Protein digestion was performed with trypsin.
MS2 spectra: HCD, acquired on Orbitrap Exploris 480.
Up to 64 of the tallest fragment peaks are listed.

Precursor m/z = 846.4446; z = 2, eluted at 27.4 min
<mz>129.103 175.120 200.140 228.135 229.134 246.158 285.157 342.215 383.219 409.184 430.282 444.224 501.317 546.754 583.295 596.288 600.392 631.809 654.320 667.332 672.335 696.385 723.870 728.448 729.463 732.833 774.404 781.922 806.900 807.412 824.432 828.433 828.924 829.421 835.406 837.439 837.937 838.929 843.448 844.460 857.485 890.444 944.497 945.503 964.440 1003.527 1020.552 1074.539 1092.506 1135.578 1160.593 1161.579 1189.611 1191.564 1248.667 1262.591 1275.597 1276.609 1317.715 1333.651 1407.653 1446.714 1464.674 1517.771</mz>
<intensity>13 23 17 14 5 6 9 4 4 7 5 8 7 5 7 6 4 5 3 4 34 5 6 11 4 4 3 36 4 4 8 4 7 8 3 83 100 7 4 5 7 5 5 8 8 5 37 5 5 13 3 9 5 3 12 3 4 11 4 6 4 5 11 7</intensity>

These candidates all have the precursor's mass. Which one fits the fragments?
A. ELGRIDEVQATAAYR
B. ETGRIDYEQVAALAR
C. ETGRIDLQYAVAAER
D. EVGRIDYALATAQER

Choose B, ETGRIDYEQVAALAR. Count of matched b and y ions: 3 for A, 26 for B, 8 for C and 4 for D.

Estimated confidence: very high
Labelled peaks: y1 +R (175.120) | y2 +A (246.158) | y4 +AL (430.282) | y5 +A (501.317) | y6 +V (600.392) | y7 +Q (728.448) | y8 +E (857.485) | y9 +Y (1020.552) | y10 +D (1135.578) | y11 +I (1248.667) | y14(2+) +TGR (781.922) | b4 (444.224) | b6 +ID (672.335) | b7 +Y (835.406) | b8 +E (964.440) | b9 +Q (1092.506) | b9(2+) (546.754) | b10 +V (1191.564) | b10(2+) (596.288) | b11 +A (1262.591) | b11(2+) (631.809) | b12 +A (1333.651) | b12(2+) (667.332) | b13 +L (1446.714) | b13(2+) (723.870) | b14 +A (1517.771) | y2-NH3 (229.134) | y3-NH3 (342.215) | y9-NH3 (1003.527) | b6-H2O (654.320) | p-H2O(2+) (837.439) | p-NH3(2+) (837.937)
Apparently also in the isolation window: NLGMDSETFIAEHAR [z=2] - b2 (228.135) | b3 (285.157) | y3 (383.219) | y5 (583.295) | y6 (696.385) | y7 (843.448) | y8 (944.497) | y11 (1275.597)